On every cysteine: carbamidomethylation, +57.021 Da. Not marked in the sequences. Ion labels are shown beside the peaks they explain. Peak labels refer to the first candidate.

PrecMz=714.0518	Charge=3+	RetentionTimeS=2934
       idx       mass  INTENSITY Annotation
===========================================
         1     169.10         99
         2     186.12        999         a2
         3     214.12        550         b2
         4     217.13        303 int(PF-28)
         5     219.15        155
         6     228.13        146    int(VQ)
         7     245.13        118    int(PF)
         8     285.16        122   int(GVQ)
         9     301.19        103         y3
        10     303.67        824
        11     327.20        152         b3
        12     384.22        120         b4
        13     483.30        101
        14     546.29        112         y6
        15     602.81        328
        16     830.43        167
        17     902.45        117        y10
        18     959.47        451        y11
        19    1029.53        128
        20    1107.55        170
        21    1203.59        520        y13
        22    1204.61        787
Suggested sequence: NVIGAVVGVQPFGGEGLSGTGPK
Confidence in the match: fairly confident, 90%
Modified residues: none
Elemental formula: C95H154N26O30
Calculated mass: 2139.1324 Da
Mass error: +0.5 ppm
Matched intensity: 58%
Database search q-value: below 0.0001
Neutral mass: 2139.134 Da
Order not shown by the fragments: N1-V2, A5-Q10, P11-F12, G14-L17, S18-T20, G21-K23

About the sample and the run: Sample origin: Burkholderia sp. H5.7(2011). Sample conditions: strain: SRS-46; genome: SAMN08567954; material: cells; treatment: uranyl nitrate; dose: 1000 µM uranium; time: 1 day; medium: 4 M medium with 0.04% yeast extract. Enzyme: trypsin. Instrument for these spectra: Q Exactive.